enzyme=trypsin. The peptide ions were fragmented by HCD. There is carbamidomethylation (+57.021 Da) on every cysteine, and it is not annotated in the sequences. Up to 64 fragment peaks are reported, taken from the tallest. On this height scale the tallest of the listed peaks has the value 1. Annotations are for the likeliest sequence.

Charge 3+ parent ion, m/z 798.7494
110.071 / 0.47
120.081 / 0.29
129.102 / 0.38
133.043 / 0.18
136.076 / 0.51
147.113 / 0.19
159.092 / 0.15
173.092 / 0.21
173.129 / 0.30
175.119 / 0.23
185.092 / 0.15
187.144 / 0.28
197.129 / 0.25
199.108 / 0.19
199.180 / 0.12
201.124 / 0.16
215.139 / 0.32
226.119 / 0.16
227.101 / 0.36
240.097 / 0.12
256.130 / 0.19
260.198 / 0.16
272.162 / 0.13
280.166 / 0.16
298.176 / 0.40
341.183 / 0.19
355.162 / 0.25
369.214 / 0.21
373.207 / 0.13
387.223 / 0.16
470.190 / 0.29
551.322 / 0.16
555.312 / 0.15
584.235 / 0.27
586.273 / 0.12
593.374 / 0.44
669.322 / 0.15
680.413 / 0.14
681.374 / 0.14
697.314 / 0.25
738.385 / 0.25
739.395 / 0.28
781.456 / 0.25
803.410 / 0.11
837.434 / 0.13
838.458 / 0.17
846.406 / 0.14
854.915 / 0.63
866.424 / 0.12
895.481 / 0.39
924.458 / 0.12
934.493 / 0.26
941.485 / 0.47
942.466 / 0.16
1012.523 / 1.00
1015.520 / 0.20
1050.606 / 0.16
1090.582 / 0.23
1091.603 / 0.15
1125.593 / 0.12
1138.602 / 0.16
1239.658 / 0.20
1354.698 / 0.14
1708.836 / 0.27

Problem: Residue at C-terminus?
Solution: K, lysine.

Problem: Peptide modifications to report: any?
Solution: No modifications to list.

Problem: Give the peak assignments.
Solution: y1 147.113 | y2 260.198 | y5 593.374 | y6 680.413 | y7 781.456 | y8 941.485 | y9 1012.523 | y10 1125.593 | y11 1239.658 | y12 1354.698 | y15 1708.836 | y15++ 854.915 | b2 215.139 | b4 387.223 | y1-H2O 129.102 | y8-NH3 924.458 | y12-NH3++ 669.322 | y15-NH3++ 846.406 | b2-H2O 197.129 | b3-H2O 298.176 | b4-H2O 369.214 | b6-H2O 555.312 | a2 187.144 | TA internal 173.092 | SI-CO internal 173.129 | SP internal 185.092 | PE-CO internal 199.108 | SI internal 201.124 | PE internal 227.101 | TAV internal 272.162 | PEQ internal 355.162 | TTAV internal 373.207 | PEQD internal 470.190 | PEQDNI internal 697.314 | immonium H 110.071 | immonium C(cam) 133.043

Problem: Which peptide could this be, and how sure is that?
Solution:
- LTTAVSIPEQDNIACTSPHVLK	99%

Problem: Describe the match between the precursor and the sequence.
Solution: Theoretical m/z 798.7493; mass error +0.1 ppm.

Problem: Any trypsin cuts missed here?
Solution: None.

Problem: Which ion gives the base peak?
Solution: The annotation at m/z 1012.523 is y9, which stands for the last 9 residues (ACTSPHVLK), charge 1+.

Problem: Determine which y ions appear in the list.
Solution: y1, y2, y5, y6, y7, y8, y9, y10, y11, y12 and y15.